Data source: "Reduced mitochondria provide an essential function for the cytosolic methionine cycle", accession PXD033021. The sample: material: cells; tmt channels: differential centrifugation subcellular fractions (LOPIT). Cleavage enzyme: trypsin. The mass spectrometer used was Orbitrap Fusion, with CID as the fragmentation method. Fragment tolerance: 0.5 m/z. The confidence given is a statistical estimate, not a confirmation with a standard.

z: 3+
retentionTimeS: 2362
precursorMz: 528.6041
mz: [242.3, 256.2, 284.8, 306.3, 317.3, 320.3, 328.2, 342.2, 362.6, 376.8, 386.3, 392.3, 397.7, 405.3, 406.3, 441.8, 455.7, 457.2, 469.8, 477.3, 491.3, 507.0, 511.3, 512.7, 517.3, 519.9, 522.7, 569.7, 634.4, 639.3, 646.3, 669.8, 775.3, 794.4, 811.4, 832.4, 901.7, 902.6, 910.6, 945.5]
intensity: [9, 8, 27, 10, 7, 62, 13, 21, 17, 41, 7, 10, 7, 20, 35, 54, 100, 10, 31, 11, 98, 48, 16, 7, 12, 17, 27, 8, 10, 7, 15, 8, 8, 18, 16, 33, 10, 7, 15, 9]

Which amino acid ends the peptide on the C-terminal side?
That is arginine (R).

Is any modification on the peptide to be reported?
Yes; a TMT 6/10/11-plex tag on the N-terminus.

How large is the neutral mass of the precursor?
(m/z − 1.00728) × 3 = 1582.790 Da.

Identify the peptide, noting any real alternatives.
[TMT6plex]-GSHGALGEEAEAAR (confidence 99%)

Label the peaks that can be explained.
320.3  b5++
376.8  b6++
832.4  y8
469.8  b8++
284.8  b4++
522.7  precursor-H2O+++
405.3  b7++
511.3  b3
646.3  y6
517.3  y5
634.4  b11++
945.5  y9
256.2  b3++
775.3  y7
569.7  b10++
669.8  b12++
317.3  y3
639.3  b5

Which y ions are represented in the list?
y3, y5, y6, y7, y8 and y9.

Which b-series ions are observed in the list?
b3, b4, b5, b6, b7, b8, b10, b11 and b12.

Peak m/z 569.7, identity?
The peak at m/z 569.7 is the ion b10++, which here means the first 10 residues (GSHGALGEEA), charge 2+.

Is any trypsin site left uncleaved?
No site was missed.